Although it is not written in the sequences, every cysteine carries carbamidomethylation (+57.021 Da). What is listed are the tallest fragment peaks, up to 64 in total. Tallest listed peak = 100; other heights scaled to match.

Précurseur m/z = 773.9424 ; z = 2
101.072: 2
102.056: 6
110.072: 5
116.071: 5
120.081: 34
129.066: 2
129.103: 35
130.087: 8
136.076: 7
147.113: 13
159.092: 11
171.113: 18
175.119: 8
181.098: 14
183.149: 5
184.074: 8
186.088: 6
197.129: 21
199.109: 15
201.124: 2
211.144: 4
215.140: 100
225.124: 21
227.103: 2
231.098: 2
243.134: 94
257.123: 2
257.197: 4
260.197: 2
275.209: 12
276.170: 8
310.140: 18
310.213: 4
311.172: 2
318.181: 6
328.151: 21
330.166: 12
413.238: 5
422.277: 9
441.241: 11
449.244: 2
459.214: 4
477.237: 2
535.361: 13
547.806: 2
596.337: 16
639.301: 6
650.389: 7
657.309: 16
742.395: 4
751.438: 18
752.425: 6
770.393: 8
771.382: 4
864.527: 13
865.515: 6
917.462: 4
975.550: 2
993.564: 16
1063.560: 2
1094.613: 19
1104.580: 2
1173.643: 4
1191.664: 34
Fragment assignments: 147.113 is y1+, 275.209 is y2+, 422.277 is y3+, 535.361 is y4+, 650.389 is y5+, 751.438 is y6+, 864.527 is y7+, 993.564 is y8+, 1094.613 is y9+, 547.806 is y9++, 1191.664 is y10+, 596.337 is y10++, 243.134 is b2+, 129.103 is y1-H2O+, 130.087 is y1-NH3+, 257.197 is y2-H2O+, 975.550 is y8-H2O+, 225.124 is b2-H2O+, 102.056 is a1+, 215.140 is a2+, 171.113 is internal-PT-CO, 181.098 is internal-PT-H2O, 183.149 is internal-LP-CO, 199.109 is internal-PT, 211.144 is internal-LP, 231.098 is internal-TE, 276.170 is internal-FK, 310.140 is internal-PTE-H2O, 328.151 is internal-PTE, 330.166 is internal-ITD, 477.237 is internal-TDLF, 657.309 is internal-PTEITD, 120.081 is Imm-F
Candidate sequences:
- ELLPTEITDLFKK [99%]
Chemical formula: C72H119N15O22; Monoisotopic mass: 1545.8654 Da; Matched intensity: 79%; Protein's organism: Neurospora crassa; Measured neutral mass: 1545.870 Da

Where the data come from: Biological source: Neurospora crassa. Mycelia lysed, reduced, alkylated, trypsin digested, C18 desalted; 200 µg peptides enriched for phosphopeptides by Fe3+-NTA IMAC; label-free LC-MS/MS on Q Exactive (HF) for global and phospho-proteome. Sample details: strain: FGSC 2489; genotype: wild type; medium: Vogel's salts, pre-grown on 2% sucrose; treatment: cellobiose; dose: 0.5%; time: 2 minute. Proteolytic enzyme: trypsin.